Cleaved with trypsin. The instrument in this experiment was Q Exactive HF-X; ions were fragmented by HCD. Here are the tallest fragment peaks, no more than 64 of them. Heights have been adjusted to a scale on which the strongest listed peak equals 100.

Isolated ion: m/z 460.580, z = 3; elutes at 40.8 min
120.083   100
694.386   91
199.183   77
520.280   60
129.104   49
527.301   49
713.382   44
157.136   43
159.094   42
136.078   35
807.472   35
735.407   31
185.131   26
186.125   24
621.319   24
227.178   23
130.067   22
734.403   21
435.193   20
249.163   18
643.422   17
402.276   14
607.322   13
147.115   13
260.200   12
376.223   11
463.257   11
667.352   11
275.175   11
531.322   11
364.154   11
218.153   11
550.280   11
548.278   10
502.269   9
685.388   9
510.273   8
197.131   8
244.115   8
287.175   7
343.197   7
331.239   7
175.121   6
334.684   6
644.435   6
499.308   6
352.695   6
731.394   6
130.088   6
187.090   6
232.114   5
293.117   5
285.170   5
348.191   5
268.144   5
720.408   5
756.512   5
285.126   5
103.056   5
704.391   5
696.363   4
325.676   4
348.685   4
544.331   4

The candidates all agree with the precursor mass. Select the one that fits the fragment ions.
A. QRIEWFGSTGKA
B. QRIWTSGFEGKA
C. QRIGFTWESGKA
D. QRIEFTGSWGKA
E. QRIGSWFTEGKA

Choice A (QRIEWFGSTGKA).

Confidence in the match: confident
Fragment matches:
immonium F: 120.08
immonium W: 159.09
y2: 218.15
b2-NH3: 268.14
y3: 275.18
b2: 285.17
int TGK: 287.18
b5-H2O^2: 348.19
b5-NH3^2: 348.69
y4: 376.22
y5: 463.26
a4: 499.31
y6-H2O: 502.27
b4-NH3: 510.27
y6: 520.28
b4: 527.30
y10^2: 548.28
y7: 667.35
a5: 685.39
b5: 713.38